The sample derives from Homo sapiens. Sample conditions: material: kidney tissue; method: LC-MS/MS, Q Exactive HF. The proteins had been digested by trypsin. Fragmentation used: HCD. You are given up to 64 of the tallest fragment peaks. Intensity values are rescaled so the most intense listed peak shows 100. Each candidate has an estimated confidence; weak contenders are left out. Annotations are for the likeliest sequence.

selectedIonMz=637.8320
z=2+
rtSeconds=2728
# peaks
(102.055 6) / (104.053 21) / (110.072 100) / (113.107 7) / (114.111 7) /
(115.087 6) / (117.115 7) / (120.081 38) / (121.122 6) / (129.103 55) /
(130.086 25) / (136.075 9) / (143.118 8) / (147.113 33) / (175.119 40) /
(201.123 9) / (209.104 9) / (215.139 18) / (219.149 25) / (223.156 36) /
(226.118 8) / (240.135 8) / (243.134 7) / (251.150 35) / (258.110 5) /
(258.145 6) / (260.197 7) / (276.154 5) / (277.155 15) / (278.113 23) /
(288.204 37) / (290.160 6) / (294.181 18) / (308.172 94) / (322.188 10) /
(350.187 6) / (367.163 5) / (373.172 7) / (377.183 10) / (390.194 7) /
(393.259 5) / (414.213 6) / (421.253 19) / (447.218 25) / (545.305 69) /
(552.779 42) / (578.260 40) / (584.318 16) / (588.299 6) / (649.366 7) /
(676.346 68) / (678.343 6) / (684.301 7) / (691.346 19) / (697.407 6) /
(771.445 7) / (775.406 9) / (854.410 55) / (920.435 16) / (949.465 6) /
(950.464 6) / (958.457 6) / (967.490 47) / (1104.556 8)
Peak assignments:
m/z 102.055: imm E
m/z 104.053: imm M
m/z 110.072: imm H
m/z 129.103: y1-18
m/z 130.086: y1-17
m/z 136.075: imm Y
m/z 143.118: a2
m/z 147.113: y1
m/z 209.104: int(AH)
m/z 223.156: int(HL-28)
m/z 251.150: int(HL)
m/z 258.145: y2-18
m/z 276.154: y2
m/z 277.155: int(LY)
m/z 290.160: b3-18
m/z 308.172: b3
m/z 322.188: int(AHL)
m/z 373.172: y3-17
m/z 390.194: y3
m/z 393.259: a4
m/z 414.213: int(HLY)
m/z 421.253: b4
m/z 447.218: y4
m/z 552.779: y9(2+)
m/z 578.260: y5
m/z 584.318: b5
m/z 588.299: y10(2+)
m/z 691.346: y6
m/z 697.407: b6
m/z 854.410: y7
m/z 950.464: y8-17
m/z 967.490: y8
m/z 1104.556: y9
Sequences that fit:
  VAHLYIMGNEK, high
Mods: none
Chemical formula: C57H91N15O16S
Monoisotopic mass: 1273.6489 Da
Precursor mass error: +0.4 ppm
Source protein: Hepatocyte growth factor (HGF, P14210)
Location: 631-641
Neutral mass: 1273.649 Da
Residues whose order the peaks leave open: none